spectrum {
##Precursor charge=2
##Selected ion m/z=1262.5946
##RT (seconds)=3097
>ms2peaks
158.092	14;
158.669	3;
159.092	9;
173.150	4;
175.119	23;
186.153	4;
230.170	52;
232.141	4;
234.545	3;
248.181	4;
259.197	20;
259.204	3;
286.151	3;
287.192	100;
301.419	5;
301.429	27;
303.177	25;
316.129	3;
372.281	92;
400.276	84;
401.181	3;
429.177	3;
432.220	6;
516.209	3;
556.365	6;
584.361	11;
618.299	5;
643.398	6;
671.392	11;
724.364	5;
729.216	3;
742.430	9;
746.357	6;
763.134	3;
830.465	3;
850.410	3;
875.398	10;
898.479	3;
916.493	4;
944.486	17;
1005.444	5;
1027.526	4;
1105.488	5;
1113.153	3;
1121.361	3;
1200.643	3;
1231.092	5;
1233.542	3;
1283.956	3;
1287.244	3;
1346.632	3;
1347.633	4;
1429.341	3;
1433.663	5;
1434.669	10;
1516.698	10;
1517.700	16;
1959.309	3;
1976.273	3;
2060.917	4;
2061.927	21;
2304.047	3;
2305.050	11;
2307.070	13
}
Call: [TMT6plex]-GLPSSASDM[Oxidation]SLQTEEQWEAGR [0.99]
Modified residues: a TMT 6/10/11-plex tag on the N-terminus and oxidation on M9 | Calculated monoisotopic mass: 2523.1750 Da | Precursor error: -0.2 ppm | Bonds covered: 17 of 20 | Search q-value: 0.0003 | Protein: Protein bassoon (Bsn, O88737) | Protein positions: 2538-2558 | Organism: Mus musculus | Residues the ladder does not order: P3-S4, S7-D8, T13-E14
Annotation: y1-NH3 158.092, W immonium 159.092, y1 175.119, whole tag 230.170, y2 232.141, a1 259.197, y3-NH3 286.151, b1 287.192, y3 303.177, int(WE) 316.129, a2 372.281, b2 400.276, y4 432.220, a4 556.365, b4 584.361, y5 618.299, a5 643.398, b5 671.392, b6 742.430, y6 746.357, y7 875.398, a8 916.493, b8 944.486, b9-CH4SO 1027.526, y9 1105.488, y10 1233.542, y11 1346.632, y11+i 1347.633, y12 1433.663, y13-CH4SO 1516.698, y13-CH4SO+i 1517.700, y19-CH4SO 2060.917

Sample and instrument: Species of origin: Mus musculus. Hippocampus extracted with RIPA; insoluble pellet in 8 M urea/2% SDS, in-gel digestion, TMT labeling, basic pH RP-HPLC into 80 fractions, 2.5 h C18 nanoLC gradient, Q Exactive HF data-dependent MS/MS. Proteins were digested with trypsin. Fragmentation was carried out by HCD, with Q Exactive HF as the instrument.